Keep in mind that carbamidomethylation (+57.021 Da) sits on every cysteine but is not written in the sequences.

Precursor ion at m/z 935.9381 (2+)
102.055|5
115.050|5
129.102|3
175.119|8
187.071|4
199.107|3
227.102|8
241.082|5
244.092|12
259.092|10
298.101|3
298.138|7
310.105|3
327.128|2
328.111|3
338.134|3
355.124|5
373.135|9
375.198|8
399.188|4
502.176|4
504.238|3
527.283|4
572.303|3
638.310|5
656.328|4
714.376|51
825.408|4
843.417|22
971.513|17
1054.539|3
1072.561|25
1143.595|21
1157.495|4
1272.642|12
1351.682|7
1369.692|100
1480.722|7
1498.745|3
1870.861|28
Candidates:
* GGEEEPEATKEPLEAER (0.99)
Mods: none; Chemical formula: C77H123N21O33; Precursor mass error: +1.3 ppm; Bond coverage: 13 of 16
Annotation: 102.055 (immonium E), 115.050 (b2), 175.119 (y1), 187.071 (internal GE), 199.107 (internal EP-CO), 227.102 (internal EP), 241.082 (internal EE-H2O), 244.092 (b3), 259.092 (internal EE), 298.138 (internal PEA), 355.124 (b4-H2O), 373.135 (b4), 375.198 (y3), 399.188 (internal PEAT), 502.176 (b5), 504.238 (y4), 527.283 (internal PEATK), 572.303 (y10++), 656.328 (internal PEATKE), 714.376 (y6), 825.408 (y7-H2O), 843.417 (y7), 971.513 (y8), 1072.561 (y9), 1143.595 (y10), 1157.495 (b11), 1272.642 (y11), 1351.682 (y12-H2O), 1369.692 (y12), 1480.722 (y13-H2O), 1498.745 (y13), 1870.861 (precursor)

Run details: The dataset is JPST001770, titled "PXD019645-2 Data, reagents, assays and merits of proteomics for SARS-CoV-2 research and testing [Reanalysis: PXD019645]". Enzyme: trypsin. Tandem mass spectra were obtained on Orbitrap Fusion Lumos.